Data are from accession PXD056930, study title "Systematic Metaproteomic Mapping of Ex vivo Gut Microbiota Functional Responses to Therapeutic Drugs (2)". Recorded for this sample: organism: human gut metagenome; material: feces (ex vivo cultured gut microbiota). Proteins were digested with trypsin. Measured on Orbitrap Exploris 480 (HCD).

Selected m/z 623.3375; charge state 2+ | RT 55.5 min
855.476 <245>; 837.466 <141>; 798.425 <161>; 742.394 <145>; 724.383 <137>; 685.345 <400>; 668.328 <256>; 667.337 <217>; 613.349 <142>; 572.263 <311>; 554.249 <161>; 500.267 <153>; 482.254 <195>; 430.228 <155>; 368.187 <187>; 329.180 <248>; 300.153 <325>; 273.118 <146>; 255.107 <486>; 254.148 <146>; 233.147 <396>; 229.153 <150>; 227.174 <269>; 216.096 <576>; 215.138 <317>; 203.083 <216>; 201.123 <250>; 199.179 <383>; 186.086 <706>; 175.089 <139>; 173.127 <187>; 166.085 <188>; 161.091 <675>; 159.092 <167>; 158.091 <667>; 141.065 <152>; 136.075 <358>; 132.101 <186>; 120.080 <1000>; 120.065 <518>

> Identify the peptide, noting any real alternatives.
NASLGELLSQLT (99%)

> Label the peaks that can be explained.
120.065: y1
233.147: y2
186.086: b2
273.118: b3
572.263: b6
685.345: b7
798.425: b8
215.138: y2-H2O
430.228: y4-H2O
255.107: b3-H2O
368.187: b4-H2O
554.249: b6-H2O
667.337: b7-H2O
668.328: b7-NH3
158.091: a2
173.127: int(SL-CO)
199.179: int(LL-CO)
201.123: int(SL)
216.096: int(SQ)
227.174: int(LL)
300.153: int(LGE)
329.180: int(LSQ)

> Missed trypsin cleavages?
None.